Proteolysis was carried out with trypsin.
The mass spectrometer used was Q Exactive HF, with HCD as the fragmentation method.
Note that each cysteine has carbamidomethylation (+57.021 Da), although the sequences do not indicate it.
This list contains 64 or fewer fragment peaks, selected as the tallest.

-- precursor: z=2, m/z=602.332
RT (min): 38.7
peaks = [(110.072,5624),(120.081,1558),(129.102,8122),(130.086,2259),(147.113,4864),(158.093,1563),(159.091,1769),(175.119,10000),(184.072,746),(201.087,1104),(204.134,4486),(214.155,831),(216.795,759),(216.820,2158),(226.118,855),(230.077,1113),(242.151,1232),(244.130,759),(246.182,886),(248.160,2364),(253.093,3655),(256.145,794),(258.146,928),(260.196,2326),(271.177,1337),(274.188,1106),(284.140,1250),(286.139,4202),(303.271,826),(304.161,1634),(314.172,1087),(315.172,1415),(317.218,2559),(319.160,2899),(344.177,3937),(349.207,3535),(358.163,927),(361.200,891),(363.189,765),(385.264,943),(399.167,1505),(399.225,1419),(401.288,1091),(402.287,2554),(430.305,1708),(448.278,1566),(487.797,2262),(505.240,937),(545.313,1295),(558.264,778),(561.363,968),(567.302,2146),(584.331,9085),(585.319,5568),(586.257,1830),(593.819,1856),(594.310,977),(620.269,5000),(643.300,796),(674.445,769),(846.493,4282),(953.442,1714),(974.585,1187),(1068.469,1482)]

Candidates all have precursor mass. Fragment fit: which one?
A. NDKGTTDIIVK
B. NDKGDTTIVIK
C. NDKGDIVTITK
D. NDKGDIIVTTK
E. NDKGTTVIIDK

Chosen: D (NDKGDIIVTTK). The b and y ions that match come to 7 for A, 8 for B, 10 for C, 12 for D and 6 for E.

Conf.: very high, 99%
Peak labels: [(129.102, "y1-H2O"), (147.113, "y1"), (846.493, "y8"), (286.139, "int(GDI)"), (349.207, "y3"), (248.160, "y2"), (487.797, "y9++"), (130.086, "y1-NH3"), (593.819, "p-NH3++"), (448.278, "y4"), (399.225, "int(GDII)"), (545.313, "y10++"), (974.585, "y9"), (230.077, "b2"), (561.363, "y5"), (643.300, "b6"), (674.445, "y6")]
Likely co-fragmented peptide: HDSFVPCSEK (2+), giving b2 253.093, y3 363.189, y5 620.269, y8 953.442, y9 1068.469